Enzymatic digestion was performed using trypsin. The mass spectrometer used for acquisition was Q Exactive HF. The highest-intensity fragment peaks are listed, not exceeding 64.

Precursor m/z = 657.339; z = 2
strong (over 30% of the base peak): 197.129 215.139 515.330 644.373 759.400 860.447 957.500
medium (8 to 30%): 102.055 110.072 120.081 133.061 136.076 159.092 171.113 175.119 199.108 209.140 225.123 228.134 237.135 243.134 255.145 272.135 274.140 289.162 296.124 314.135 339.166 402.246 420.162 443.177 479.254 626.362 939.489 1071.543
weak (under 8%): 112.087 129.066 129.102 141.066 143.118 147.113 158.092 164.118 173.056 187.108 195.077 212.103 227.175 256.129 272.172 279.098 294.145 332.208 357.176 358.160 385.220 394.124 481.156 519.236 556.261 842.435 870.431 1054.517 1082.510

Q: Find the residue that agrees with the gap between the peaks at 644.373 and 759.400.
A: Gap: 115.027 | Match: aspartate (D) | Residue mass: 115.027

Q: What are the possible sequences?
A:
1. ELNPTDELLNR: 0.99

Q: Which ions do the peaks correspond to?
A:
102.055 a1
112.087 immonium R-NH3
158.092 y1-NH3
171.113 int(PT-CO)
175.119 y1
199.108 int(PT)
212.103 int(NP)
215.139 a2
225.123 b2-H2O
227.175 int(LL)
228.134 int(LN)
243.134 b2
272.135 y2-NH3
289.162 y2
296.124 int(PTD-H2O)
314.135 int(PTD)
339.166 b3-H2O
357.176 b3
358.160 int(DEL)
385.220 y3-NH3
402.246 y3
443.177 int(PTDE)
479.254 y8^2
515.330 y4
556.261 int(PTDEL)
626.362 y5-H2O
644.373 y5
759.400 y6
842.435 y7-H2O
860.447 y7
939.489 y8-H2O
957.500 y8
1054.517 y9-NH3
1071.543 y9

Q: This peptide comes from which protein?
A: Ornithine carbamoyltransferase (argF, P0C6P3), residues 190 to 200 (shared; other genes: 4).

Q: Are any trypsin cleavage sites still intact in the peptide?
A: No site was missed.

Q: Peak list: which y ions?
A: y1, y2, y3, y4, y5, y6, y7, y8 and y9.

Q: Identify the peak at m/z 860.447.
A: You are looking at y7 at m/z 860.447, which corresponds to the last 7 residues (TDELLNR), charge 1+.